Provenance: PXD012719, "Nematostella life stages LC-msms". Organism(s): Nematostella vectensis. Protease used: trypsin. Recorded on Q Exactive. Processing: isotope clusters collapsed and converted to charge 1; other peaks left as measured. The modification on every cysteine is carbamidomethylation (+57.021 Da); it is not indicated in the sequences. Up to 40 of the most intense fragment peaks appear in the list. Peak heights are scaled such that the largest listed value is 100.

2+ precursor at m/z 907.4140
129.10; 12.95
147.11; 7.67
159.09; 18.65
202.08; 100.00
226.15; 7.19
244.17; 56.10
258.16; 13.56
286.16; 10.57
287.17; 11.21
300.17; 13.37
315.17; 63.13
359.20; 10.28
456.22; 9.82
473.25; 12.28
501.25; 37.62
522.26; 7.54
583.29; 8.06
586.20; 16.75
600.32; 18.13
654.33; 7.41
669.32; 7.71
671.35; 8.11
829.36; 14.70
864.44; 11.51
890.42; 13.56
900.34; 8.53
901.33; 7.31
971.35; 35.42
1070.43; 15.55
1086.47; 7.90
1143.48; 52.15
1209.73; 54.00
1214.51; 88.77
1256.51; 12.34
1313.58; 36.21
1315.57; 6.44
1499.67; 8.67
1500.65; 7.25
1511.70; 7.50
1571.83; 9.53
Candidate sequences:
  SNIWVAGDAACFYDPK, probability 99%
Modified residues: only the fixed ones
Chemical formula: C82H116N20O25S
Monoisotopic mass: 1812.8141 Da
Error: -0.4 ppm
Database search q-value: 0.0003
Species: Nematostella vectensis
Neutral mass: 1812.813 Da
Explained peaks: y1-H2O at 129.10; y1 at 147.11; immonium W at 159.09; b2 at 202.08; y2-H2O at 226.15; y2 at 244.17; internal-WV-CO at 258.16; internal-WV at 286.16; a3 at 287.17; internal-IW at 300.17; b3 at 315.17; a4 at 473.25; b4 at 501.25; y4 at 522.26; b5-NH3 at 583.29; internal-CFYD at 586.20; b5 at 600.32; b6-NH3 at 654.33; y5 at 669.32; b6 at 671.35; y6 at 829.36; y9 at 1086.47; y10 at 1143.48; y11 at 1214.51; y12 at 1313.58; y13 at 1499.67